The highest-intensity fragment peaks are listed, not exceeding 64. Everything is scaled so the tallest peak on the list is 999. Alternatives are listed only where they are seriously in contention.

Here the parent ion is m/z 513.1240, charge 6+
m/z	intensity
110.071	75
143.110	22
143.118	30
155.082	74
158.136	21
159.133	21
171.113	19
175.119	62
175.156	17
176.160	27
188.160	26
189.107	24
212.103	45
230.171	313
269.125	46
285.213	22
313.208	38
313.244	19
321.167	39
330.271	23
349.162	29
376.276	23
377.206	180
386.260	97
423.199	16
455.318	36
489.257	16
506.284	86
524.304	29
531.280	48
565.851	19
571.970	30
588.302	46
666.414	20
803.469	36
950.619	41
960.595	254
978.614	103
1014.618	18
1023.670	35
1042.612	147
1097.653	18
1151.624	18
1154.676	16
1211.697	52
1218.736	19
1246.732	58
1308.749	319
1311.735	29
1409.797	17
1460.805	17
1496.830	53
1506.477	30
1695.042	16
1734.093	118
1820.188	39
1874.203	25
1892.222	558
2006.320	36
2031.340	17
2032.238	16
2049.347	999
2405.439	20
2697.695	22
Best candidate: [+229.1629]-M[+15.9949]PGGPK[+229.1629]PGGGPGLSTPGGHPK[+229.1629]PPHR (confident)
Modified residues: a TMT 6/10/11-plex tag on the N-terminus, oxidation on M1, a TMT 6/10/11-plex tag on K6 and a TMT 6/10/11-plex tag on K21
Bond coverage: 13 of 24
Source protein: Splicing factor, proline- and glutamine-rich (SFPQ, P23246)
Position in protein: 212-236
Taxon: Homo sapiens
Precursor neutral mass: 3072.700 Da
Labelled peaks:
* 110.071 = imm(H)
* 175.119 = y1
* 212.103 = PGG internal
* 230.171 = cleaved tag
* 269.125 = PGGG internal
* 349.162 = PGGH internal
* 377.206 = b1
* 423.199 = PGGGPG internal
* 489.257 = y4-17
* 506.284 = y4
* 524.304 = b4-64
* 531.280 = b3
* 588.302 = b4
* 666.414 = PGGPK[+229.1629] internal
* 803.469 = PGGHPK[+229.1629] internal
* 960.595 = y6
* 978.614 = b6-64
* 1014.618 = a6
* 1042.612 = b6
* 1097.653 = y7
* 1154.676 = y8
* 1211.697 = y9
* 1246.732 = b10-64
* 1308.749 = y10
* 1409.797 = y11
* 1496.830 = y12

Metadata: Sample: Homo sapiens. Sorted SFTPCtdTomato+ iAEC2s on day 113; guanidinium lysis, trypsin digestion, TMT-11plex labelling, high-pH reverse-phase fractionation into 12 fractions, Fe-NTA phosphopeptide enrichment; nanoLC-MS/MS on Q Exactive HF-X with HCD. Sample details: strain: SPC2 induced pluripotent stem cell line; material: iPSC-derived alveolar epithelial type 2 cells; time: day 113 of differentiation; medium: CK+DCI medium, 3D Matrigel alveolospheres. Digestion protease: trypsin. Which instrument? Q Exactive HF-X. These are deconvoluted peaks, so an ion of higher charge, the precursor included, can appear at its 1+ m/z.